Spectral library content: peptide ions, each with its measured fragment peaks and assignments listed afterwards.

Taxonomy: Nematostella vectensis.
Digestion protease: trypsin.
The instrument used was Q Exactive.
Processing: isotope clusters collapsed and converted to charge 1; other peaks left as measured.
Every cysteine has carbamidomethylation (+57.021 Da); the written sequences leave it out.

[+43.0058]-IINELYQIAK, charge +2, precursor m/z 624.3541
102.06 ... 129 (imm. E)
104.05 ... 137
110.07 ... 39
120.08 ... 343
129.10 ... 999 (a1)
130.09 ... 41 (y1-NH3)
136.08 ... 303 (imm. Y)
145.06 ... 52
147.11 ... 132 (y1)
157.10 ... 506 (b1)
159.09 ... 49
173.06 ... 340
199.18 ... 61
200.14 ... 40 (y2-H2O)
216.10 ... 36 (internal-NE-CO)
217.14 ... 38
218.15 ... 122 (y2)
227.18 ... 35
228.13 ... 202 (internal-IN)
244.09 ... 145 (internal-NE)
253.77 ... 41
270.18 ... 125 (b2)
288.20 ... 51
292.13 ... 48 (internal-YQ)
304.10 ... 115
331.23 ... 133 (y3)
357.18 ... 225 (internal-INE)
405.21 ... 103 (internal-LYQ)
417.18 ... 35
459.30 ... 51 (y4)
513.27 ... 91 (b4)
622.36 ... 284 (y5)
716.42 ... 38
735.44 ... 118 (y6)
831.45 ... 184
864.48 ... 198 (y7)
944.52 ... 45
978.52 ... 401 (y8)
1075.58 ... 40
1091.61 ... 57 (y9)
Reliability: probable, 85%

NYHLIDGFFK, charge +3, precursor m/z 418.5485
87.06 ... 176 (a1)
88.04 ... 259 (imm. D)
110.07 ... 267 (imm. H)
120.08 ... 999 (imm. F)
129.10 ... 376 (y1-H2O)
130.09 ... 187 (y1-NH3)
136.08 ... 81 (imm. Y)
147.11 ... 341 (y1)
163.09 ... 95
166.09 ... 54
177.10 ... 74
191.08 ... 98
251.15 ... 58 (internal-HL)
274.12 ... 74
276.17 ... 63 (y2-H2O)
284.10 ... 64
294.18 ... 463 (y2)
301.13 ... 154 (internal-YH)
320.12 ... 106 (internal-DGF)
353.12 ... 61
356.13 ... 170
381.12 ... 264
414.21 ... 51 (internal-YHL)
415.17 ... 131 (b3)
424.20 ... 68
441.25 ... 96 (y3)
469.22 ... 262
494.20 ... 148
498.27 ... 346 (y4)
511.22 ... 63 (b4-NH3)
528.25 ... 65 (b4)
537.28 ... 54
554.31 ... 287
573.33 ... 283
579.29 ... 163
595.29 ... 168 (y5-H2O)
613.30 ... 377 (y5)
726.38 ... 59 (y6)
839.46 ... 108 (y7)
976.52 ... 80 (y8)
Reliability: confident, 99%